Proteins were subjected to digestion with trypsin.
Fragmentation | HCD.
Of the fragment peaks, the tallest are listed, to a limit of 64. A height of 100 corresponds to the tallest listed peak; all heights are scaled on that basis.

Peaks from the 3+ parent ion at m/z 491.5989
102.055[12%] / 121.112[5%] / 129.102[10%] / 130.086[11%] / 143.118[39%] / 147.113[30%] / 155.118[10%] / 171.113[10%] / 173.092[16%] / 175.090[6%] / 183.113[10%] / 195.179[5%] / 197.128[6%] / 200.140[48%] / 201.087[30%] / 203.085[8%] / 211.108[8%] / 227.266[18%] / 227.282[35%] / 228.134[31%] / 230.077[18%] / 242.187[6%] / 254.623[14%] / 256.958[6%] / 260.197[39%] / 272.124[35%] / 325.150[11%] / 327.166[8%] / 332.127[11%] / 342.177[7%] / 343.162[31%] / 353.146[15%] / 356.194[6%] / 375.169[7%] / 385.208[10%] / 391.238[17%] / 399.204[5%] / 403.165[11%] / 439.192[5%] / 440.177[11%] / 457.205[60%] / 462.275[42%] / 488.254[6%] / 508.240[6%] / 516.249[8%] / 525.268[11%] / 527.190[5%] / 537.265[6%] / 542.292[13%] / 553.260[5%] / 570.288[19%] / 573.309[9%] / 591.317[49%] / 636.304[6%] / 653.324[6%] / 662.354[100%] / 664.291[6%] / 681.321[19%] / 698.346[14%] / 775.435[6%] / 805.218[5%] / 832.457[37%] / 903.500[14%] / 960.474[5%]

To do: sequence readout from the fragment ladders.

A precursor at m/z 491.5989 with charge 3+ means a neutral mass of 1471.775 Da.

With water plus a proton (19.018) as the starting point, the y ladder from the C-terminus reads:
y1 147.113: +128.095 = K
y2 260.197: +113.084 = L/I
y3 391.238: +131.041 = M
y4 462.275: +71.037 = A
y5 591.317: +129.042 = E
y6 662.354: +71.037 = A
y7 775.435: +113.081 = L/I
y8 832.457: +57.022 = G
y9 903.500: +71.043 = A
Gap between the last y ion and the whole peptide (MH+): 569.28 = a gap, not read here

Take a proton (1.007) as the start and read the b series from the N-terminus:
b2 228.134: +227.127 = perhaps A + R, or L/I + N, or Q + V (order unknown)
b3 342.177: +114.043 = N
b4 457.205: +115.028 = D
b5 570.288: +113.083 = L/I
b? 698.346: +128.058 = perhaps Q, or A + G (order unknown)

Together the steps give [227.127]NDLAGLAEAMLK, with each open stretch written as its mass. L stands for leucine or isoleucine, which have the same mass.

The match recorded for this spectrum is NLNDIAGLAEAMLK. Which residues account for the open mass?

The gap of 227.127 is NL, calculated 227.127.
Calculated mass 1471.770 Da; observed 1471.775 Da.

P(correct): 0.99
Annotated peaks:
| m/z | ion |
|---|---|
| 147.113 | y1 |
| 260.197 | y2 |
| 391.238 | y3 |
| 462.275 | y4 |
| 591.317 | y5 |
| 662.354 | y6 |
| 775.435 | y7 |
| 832.457 | y8 |
| 903.500 | y9 |
| 228.134 | b2 |
| 342.177 | b3 |
| 457.205 | b4 |
| 570.288 | b5 |
| 698.346 | b7 |
| 129.102 | y1-H2O |
| 130.086 | y1-NH3 |
| 242.187 | y2-H2O |
| 573.309 | y5-H2O |
| 211.108 | b2-NH3 |
| 325.150 | b3-NH3 |
| 439.192 | b4-H2O |
| 440.177 | b4-NH3 |
| 553.260 | b5-NH3 |
| 681.321 | b7-NH3 |
| 200.140 | a2 |
| 542.292 | a5 |
| 143.118 | int GL-CO |
| 171.113 | int GL |
| 173.092 | int AE-CO |
| 175.090 | int AM-CO |
| 201.087 | int AE |
| 203.085 | int AM |
| 230.077 | int ND |
| 272.124 | int AEA |
| 332.127 | int EAM |
| 343.162 | int LND |
| 385.208 | int LAEA |
| 403.165 | int AEAM |
| 102.055 | Imm-E |